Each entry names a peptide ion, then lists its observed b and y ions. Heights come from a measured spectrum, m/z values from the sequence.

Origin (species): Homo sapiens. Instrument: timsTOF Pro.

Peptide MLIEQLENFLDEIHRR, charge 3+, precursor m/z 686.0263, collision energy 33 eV
245.132[401] b2
355.706[544] y5^2
358.216[366] b3
413.220[616] y6^2
468.279[339] y3
487.258[357] b4
543.296[473] y8^2
581.363[473] y4
600.318[366] y9^2
615.317[410] b5
664.839[731] y10^2
710.406[196] y5
721.381[785] y11^2
785.410[928] y12^2
849.932[490] y13^2
906.474[999] y14^2
963.016[223] y15^2
971.487[508] b8

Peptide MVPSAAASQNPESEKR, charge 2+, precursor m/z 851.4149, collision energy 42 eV
303.214[758] y2
328.169[913] b3
432.257[861] y3
486.238[861] b5
519.289[758] y4
557.275[534] b6
628.312[190] b7
648.331[344] y5
715.344[810] b8
745.384[844] y6
843.403[999] b9
859.427[844] y7
987.485[792] y8
1074.517[913] y9
1145.555[379] y10
1216.592[586] y11
1287.629[344] y12
1374.661[172] y13
1471.714[568] y14

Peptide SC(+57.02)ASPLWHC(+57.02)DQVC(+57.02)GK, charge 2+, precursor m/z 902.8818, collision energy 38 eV
319.107[131] b3
364.165[381] y3
591.292[276] y5
802.355[999] b7
1003.408[394] y8

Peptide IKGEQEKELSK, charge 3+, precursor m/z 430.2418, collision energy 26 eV
234.145[633] y2
347.229[244] y3
431.237[244] y7^2
476.271[311] y4
524.269[999] y9^2
528.290[777] b9^2
556.309[455] b5
571.806[611] b10^2
588.317[899] y10^2
604.366[744] y5
685.352[533] b6
733.409[166] y6
861.468[566] y7
942.489[289] b8
990.510[477] y8
1047.532[133] y9